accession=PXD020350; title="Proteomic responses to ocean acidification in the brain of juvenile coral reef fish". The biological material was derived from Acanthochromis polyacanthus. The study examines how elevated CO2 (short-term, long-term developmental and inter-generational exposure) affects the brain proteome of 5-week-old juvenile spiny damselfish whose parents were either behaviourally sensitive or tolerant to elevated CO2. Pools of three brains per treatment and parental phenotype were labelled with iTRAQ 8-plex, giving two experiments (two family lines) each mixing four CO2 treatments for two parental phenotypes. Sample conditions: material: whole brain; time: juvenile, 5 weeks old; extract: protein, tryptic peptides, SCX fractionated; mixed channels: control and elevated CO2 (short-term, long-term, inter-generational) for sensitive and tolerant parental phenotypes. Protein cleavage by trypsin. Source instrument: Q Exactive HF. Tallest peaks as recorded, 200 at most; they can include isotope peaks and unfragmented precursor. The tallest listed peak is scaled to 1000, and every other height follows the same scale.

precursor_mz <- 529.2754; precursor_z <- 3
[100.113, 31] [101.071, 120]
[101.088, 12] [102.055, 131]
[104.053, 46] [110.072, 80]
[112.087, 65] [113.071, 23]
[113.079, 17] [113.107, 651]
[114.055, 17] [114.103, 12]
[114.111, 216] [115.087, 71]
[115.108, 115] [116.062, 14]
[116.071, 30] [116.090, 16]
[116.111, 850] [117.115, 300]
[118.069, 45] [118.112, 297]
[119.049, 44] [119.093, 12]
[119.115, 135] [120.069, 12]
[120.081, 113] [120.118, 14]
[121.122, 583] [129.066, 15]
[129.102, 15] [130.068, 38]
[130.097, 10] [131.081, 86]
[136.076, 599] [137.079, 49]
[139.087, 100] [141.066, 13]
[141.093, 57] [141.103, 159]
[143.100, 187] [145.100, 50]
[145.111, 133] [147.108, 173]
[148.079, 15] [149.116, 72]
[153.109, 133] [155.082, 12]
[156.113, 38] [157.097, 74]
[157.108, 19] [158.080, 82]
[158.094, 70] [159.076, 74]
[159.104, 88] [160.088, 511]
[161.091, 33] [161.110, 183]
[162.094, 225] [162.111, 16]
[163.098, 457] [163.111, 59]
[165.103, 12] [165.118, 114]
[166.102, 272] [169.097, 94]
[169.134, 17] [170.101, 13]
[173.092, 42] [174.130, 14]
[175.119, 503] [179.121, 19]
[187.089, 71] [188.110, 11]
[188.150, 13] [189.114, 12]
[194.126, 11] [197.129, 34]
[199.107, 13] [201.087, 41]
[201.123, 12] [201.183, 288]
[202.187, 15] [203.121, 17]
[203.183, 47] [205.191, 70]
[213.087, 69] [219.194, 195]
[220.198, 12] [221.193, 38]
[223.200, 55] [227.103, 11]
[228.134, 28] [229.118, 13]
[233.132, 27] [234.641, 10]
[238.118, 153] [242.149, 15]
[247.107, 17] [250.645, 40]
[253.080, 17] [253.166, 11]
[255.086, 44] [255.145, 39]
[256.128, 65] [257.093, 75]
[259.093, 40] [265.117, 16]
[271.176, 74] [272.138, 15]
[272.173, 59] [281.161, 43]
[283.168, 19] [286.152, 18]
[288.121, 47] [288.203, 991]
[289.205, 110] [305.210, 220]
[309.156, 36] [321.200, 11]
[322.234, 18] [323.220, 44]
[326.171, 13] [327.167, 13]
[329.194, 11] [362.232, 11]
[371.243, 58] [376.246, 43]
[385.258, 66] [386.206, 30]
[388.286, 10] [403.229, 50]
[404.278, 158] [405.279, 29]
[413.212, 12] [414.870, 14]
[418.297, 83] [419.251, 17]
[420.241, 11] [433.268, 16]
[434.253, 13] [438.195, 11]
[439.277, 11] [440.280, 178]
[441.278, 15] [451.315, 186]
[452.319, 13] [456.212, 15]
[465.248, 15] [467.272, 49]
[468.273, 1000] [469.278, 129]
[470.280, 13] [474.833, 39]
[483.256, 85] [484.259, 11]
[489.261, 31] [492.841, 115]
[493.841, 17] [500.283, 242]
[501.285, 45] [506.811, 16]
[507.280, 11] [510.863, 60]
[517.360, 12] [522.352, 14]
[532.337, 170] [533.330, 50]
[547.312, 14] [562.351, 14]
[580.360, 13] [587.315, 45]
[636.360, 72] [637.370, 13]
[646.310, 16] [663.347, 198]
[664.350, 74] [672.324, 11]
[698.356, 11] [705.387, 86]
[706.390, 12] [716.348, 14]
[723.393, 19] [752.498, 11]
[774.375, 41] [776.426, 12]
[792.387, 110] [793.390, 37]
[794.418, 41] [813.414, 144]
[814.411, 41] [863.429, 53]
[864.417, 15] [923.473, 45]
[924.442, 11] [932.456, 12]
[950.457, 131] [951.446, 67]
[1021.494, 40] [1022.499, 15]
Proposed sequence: [+304.2054]-YPASAEYPDLR (near certain, 99%)
Elemental formula: C65[13C]7H108N17[15N]O22
Error: -3.0 ppm
Share of listed intensity explained: 54%
Bond coverage: 10 of 10
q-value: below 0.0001
Protein: Creatine kinase U-type, mitochondrial (A0A3Q1FIJ3)
Residues whose order the peaks leave open: none
Ion assignments:
102.055 → immonium E
112.087 → immonium R-NH3
113.107 → reporter
114.103 → reporter
114.111 → reporter
115.108 → reporter
116.111 → reporter
117.115 → reporter
118.112 → reporter
119.115 → reporter
120.118 → reporter
121.122 → reporter
136.076 → immonium Y
137.079 → immonium Y M+1
157.108 → y1-H2O
158.094 → y1-NH3
175.119 → y1
238.118 → int. PAS-H2O
250.645 → y4²⁺
256.128 → int. PAS
271.176 → y2-NH3
288.121 → int. SAE
288.203 → y2
289.205 → y2 M+1
305.210 → cleaved tag
326.171 → int. PDL
327.167 → int. PASA
386.206 → y3-NH3
403.229 → y3
440.280 → a1
441.278 → a1 M+1
456.212 → int. PASAE
468.273 → b1
469.278 → b1 M+1
470.280 → b1 M+2
483.256 → y4-NH3
484.259 → y4-NH3 M+1
500.283 → y4
501.285 → y4 M+1
547.312 → b2-H2O
636.360 → b3
663.347 → y5
664.350 → y5 M+1
705.387 → b4-H2O
706.390 → b4-H2O M+1
723.393 → b4
774.375 → y6-H2O
776.426 → b5-H2O
792.387 → y6
793.390 → y6 M+1
863.429 → y7
923.473 → b6
950.457 → y8
1021.494 → y9
1022.499 → y9 M+1